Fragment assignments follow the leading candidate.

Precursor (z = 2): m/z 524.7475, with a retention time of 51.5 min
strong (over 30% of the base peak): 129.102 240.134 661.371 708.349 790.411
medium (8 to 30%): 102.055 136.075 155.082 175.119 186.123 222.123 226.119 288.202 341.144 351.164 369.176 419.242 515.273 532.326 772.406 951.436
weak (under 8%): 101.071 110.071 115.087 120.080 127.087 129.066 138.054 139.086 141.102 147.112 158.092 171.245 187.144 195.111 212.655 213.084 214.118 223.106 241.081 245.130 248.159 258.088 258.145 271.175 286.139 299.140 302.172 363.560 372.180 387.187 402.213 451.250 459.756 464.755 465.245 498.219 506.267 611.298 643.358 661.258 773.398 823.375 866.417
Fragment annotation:
127.087	a_2
136.075	Y immonium
155.082	b_2
158.092	y_1-17
175.119	y_1
226.119	b_3
341.144	b_4
611.298	y_4
708.349	y_5
823.375	y_6
951.436	y_8
Likeliest peptide: PGADPC(cam)LYR
Assignment confidence: almost certain
Alternatives: none close
Mods: carbamidomethylation on C6 | Calculated mass: 1047.4808 Da | Precursor mass error: -0.3 ppm | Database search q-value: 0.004 | From protein: Pro-epidermal growth factor (Egf, P01132) | Residues: 746-754 | Measured neutral mass: 1047.480 Da | Order taken from the database: C6-Y8

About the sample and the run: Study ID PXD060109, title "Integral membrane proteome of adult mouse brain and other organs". The sample analysed here came from Mus musculus. The sample: genotype: wild type; material: kidney; extract: integral membrane fraction (carbonate-extracted); time: adult. Peptides were generated by digestion with trypsin.